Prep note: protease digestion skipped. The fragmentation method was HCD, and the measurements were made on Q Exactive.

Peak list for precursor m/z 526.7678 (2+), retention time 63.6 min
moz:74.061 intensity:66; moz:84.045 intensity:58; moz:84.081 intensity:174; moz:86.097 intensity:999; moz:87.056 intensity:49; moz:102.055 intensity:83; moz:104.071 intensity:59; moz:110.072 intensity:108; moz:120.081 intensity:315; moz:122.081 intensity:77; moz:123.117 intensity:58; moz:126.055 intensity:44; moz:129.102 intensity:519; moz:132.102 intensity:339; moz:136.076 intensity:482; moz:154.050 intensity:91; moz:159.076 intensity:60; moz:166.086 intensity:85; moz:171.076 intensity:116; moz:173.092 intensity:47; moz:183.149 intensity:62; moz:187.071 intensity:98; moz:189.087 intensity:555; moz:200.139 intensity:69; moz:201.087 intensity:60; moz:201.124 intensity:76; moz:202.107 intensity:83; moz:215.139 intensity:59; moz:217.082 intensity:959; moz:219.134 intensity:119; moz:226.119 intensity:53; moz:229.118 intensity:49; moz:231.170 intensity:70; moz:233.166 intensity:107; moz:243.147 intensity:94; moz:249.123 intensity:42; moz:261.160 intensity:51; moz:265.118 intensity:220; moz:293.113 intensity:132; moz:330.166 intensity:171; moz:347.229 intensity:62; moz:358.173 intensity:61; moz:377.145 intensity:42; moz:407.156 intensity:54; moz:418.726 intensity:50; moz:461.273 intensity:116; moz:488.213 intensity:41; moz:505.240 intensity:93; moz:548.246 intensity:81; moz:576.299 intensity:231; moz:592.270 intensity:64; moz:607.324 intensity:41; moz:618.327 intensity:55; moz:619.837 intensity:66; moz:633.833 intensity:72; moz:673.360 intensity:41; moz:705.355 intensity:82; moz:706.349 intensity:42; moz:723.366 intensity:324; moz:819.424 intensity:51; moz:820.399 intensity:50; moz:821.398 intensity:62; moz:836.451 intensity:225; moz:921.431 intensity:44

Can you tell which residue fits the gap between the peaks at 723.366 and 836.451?
Here the gap is 113.085, a match for leucine or isoleucine (L/I) with its residue mass of 113.084.

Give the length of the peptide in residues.
9 residues long.

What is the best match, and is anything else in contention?
SELFDNKSL [0.99]

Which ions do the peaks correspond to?
84.045  Imm-E-H2O
84.081  Imm-K-NH3
86.097  Imm-L/I
87.056  Imm-N
102.055  Imm-E
120.081  Imm-F
132.102  y(1)
189.087  a(2)
201.124  y(2)-H2O
217.082  b(2)
219.134  y(2)
233.166  internal LF-CO
243.147  internal NK
261.160  internal LF
330.166  b(3)
347.229  y(3)
358.173  internal DNK
377.145  internal FDN
418.726  y(7)²⁺
461.273  y(4)
505.240  internal FDNK
576.299  y(5)
705.355  y(6)-H2O
723.366  y(6)
819.424  y(7)-NH3
836.451  y(7)
921.431  b(8)

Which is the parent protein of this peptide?
Disks large-associated protein 5 (DLGAP5, Q15398), residues 789 to 797.

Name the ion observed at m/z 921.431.
The identity of the m/z 921.431 peak is b(8): the first 8 residues (SELFDNKS), charge 1+.

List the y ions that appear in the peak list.
y1, y2, y3, y4, y5, y6 and y7.

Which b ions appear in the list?
b2, b3 and b8.